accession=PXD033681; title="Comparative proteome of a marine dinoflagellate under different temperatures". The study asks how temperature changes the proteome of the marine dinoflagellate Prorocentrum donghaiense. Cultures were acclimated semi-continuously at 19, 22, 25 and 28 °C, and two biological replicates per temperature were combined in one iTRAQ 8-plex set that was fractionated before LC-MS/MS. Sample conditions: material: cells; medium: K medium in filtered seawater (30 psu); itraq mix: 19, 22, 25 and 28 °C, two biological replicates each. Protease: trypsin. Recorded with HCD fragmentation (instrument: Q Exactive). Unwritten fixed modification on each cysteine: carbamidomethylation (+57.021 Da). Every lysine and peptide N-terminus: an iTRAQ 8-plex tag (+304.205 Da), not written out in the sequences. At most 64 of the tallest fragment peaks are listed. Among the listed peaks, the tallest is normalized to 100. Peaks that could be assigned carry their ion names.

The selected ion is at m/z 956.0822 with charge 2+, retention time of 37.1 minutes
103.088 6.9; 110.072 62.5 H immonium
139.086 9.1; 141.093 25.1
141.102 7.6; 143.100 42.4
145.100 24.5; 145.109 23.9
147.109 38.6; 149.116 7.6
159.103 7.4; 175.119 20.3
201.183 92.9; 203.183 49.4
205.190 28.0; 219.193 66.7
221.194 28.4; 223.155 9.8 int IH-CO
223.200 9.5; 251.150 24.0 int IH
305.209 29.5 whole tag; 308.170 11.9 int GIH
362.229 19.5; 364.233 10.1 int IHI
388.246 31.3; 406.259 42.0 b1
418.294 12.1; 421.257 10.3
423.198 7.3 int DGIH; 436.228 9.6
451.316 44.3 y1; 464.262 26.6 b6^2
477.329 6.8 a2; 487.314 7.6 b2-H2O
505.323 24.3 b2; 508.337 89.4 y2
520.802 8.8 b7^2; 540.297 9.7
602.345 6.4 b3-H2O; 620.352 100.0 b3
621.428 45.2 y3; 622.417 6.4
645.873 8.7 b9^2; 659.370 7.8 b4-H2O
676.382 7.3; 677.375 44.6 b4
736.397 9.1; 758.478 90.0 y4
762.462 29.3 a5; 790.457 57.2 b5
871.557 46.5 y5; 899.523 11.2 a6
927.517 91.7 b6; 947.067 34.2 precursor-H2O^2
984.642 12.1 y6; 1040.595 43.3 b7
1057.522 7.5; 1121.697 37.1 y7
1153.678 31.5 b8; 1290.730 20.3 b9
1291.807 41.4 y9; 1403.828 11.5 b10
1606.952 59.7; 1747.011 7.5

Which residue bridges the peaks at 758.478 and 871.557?
The gap is 113.079, which matches leucine or isoleucine (L/I), residue mass 113.084.

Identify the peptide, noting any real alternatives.
#1 TVDGIHIIHLGK (confidence 0.99)

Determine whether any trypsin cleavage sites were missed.
None present.

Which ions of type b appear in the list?
b1, b2, b3, b4, b5, b6, b7, b8, b9 and b10.

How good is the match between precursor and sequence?
The mass error is -3.4 ppm, as the calculated m/z is 956.0854.